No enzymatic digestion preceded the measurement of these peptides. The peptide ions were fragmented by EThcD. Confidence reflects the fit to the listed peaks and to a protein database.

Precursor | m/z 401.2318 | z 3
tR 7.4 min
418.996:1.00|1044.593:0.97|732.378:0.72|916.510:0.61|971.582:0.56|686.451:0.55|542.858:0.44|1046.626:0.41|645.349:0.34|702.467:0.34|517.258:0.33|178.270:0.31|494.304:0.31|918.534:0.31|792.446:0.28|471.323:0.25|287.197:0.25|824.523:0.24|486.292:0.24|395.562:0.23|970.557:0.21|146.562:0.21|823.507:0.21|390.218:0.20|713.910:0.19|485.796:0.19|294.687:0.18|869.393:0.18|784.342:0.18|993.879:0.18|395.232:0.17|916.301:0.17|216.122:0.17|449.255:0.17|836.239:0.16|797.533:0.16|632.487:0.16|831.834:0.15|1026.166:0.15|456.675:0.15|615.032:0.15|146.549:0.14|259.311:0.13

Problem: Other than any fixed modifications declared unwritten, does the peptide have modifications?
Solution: Modifications to report: none.

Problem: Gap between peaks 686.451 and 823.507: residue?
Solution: The spacing of 137.056 matches histidine (H), whose residue mass is 137.059.

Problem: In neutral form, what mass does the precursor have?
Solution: That works out to 1200.674 Da: (m/z − 1.00728) × 3.

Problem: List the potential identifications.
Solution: NTFHKSAIKR
Certainty: 0.99

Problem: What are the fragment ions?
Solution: y6 = 702.467, z2 = 287.197, z4 = 471.323, z6 = 686.451, z7 = 823.507, z8 = 970.557, z8^2+ = 485.796, c4 = 517.258, c5 = 645.349, c6 = 732.378, c8 = 916.510, c9 = 1044.593, z8+H = 971.582, precursor-H2O^3+ = 395.232, precursor-NH3^3+ = 395.562

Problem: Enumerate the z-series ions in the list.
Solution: z2, z4, z6, z7 and z8.